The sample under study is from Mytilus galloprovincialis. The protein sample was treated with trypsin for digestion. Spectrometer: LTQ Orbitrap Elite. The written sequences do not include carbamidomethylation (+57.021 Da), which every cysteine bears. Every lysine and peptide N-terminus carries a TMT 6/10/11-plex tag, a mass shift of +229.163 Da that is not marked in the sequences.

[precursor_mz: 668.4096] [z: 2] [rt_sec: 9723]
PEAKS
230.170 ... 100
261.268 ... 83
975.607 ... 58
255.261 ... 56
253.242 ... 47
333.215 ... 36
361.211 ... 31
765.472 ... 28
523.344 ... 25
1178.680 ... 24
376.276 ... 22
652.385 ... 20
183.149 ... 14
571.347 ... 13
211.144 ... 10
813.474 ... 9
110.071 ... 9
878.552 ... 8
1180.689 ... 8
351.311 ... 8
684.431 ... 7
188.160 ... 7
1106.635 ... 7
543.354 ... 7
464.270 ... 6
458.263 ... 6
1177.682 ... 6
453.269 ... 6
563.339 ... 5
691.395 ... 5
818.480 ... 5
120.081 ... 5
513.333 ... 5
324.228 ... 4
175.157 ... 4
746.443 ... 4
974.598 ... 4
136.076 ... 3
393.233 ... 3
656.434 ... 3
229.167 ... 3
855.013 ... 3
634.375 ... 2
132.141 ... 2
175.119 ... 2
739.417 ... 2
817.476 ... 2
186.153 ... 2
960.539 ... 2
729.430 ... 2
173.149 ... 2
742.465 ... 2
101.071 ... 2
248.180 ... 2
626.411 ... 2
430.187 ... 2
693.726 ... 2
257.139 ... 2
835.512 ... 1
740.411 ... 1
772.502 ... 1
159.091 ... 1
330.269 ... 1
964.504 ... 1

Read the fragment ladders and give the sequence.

The precursor m/z of 668.4096 at charge 2+ translates to a neutral mass of 1334.805 Da.

y ions: C-terminus first, starting mass water plus a proton (19.018):
y1 376.276: +357.258 = K(+229.16)
y2 523.344: +147.068 = F
y3 652.385: +129.041 = E
y4 765.472: +113.087 = L/I
y5 878.552: +113.080 = L/I
y6 975.607: +97.055 = P
Last y ion to whole peptide (MH+): 360.20 = M with the terminal +229.16

b ladder from the N-terminus, baseline proton = 1.007:
b1 361.211: +360.204 = M with the terminal +229.16
b2 458.263: +97.052 = P
b3 571.347: +113.084 = L/I
b4 684.431: +113.084 = L/I
b5 813.474: +129.043 = E
b6 960.539: +147.065 = F
Last b ion to whole peptide (MH+, less water): 357.26 = K(+229.16)

MPILEFK is the matched peptide, and its calculated mass is 1334.804 Da. The steps do not tell L from I, so the letters chosen there are not shown by the ladders.

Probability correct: 99%
Annotated peaks: 376.276 = y1 +K | 523.344 = y2 +F | 652.385 = y3 +E | 765.472 = y4 +L | 878.552 = y5 +I | 975.607 = y6 +P | 361.211 = b1 +M | 458.263 = b2 +P | 571.347 = b3 +I | 684.431 = b4 +L | 813.474 = b5 +E | 960.539 = b6 +F | 634.375 = y3-H2O | 333.215 = a1 | 543.354 = a3 | 656.434 = a4 | 324.228 = int(PIL) | 453.269 = int(PILE) | 120.081 = Imm-F | 230.170 = tag ion